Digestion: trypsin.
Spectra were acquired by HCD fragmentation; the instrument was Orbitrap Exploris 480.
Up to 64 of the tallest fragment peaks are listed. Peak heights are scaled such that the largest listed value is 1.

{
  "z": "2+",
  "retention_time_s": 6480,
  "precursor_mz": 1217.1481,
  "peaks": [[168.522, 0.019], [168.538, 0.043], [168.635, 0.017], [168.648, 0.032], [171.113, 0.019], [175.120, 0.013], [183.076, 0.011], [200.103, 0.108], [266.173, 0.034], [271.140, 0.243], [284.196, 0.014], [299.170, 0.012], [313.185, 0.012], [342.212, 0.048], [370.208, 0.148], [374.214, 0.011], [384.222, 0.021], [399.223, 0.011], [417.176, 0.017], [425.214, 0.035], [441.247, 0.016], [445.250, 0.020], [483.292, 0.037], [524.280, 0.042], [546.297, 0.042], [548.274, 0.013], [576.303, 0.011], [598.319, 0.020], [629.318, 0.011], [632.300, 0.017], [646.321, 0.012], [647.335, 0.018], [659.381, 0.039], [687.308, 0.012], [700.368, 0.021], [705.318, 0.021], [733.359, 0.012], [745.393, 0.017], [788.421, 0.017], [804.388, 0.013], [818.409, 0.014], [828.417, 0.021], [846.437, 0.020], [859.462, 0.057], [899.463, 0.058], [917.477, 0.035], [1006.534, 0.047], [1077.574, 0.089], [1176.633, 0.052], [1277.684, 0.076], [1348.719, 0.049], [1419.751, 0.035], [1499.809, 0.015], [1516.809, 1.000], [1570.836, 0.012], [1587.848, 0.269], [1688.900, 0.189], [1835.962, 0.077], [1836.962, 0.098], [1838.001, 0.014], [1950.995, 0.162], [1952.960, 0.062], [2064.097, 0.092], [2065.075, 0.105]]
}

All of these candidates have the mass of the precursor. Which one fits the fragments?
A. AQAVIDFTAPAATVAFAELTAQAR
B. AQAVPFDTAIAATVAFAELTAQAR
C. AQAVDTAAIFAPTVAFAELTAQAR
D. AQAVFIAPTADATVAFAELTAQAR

A, peptide AQAVIDFTAPAATVAFAELTAQAR. A count of matched b and y ions gives 27 for A, 17 for B, 15 for C and 17 for D.

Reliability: probable, 90%
Fragment annotation: int(AV) 171.113, y1 175.120, b2-17 183.076, b2 200.103, b3 271.140, int(AVI) 284.196, int(QAV) 299.170, a4 342.212, b4 370.208, y3 374.214, int(AVID) 399.223, y4 445.250, b5 483.292, y5 546.297, b6 598.319, y6 659.381, b7 745.393, y7 788.421, b8-18 828.417, b8 846.437, y8 859.462, b9-18 899.463, b9 917.477, y9 1006.534, y10 1077.574, y11 1176.633, y12 1277.684, y13 1348.719, y14 1419.751, y15 1516.809, y16-17 1570.836, y16 1587.848, y17 1688.900, y18 1835.962, y18 13C 1836.962, y19 1950.995, y20 2064.097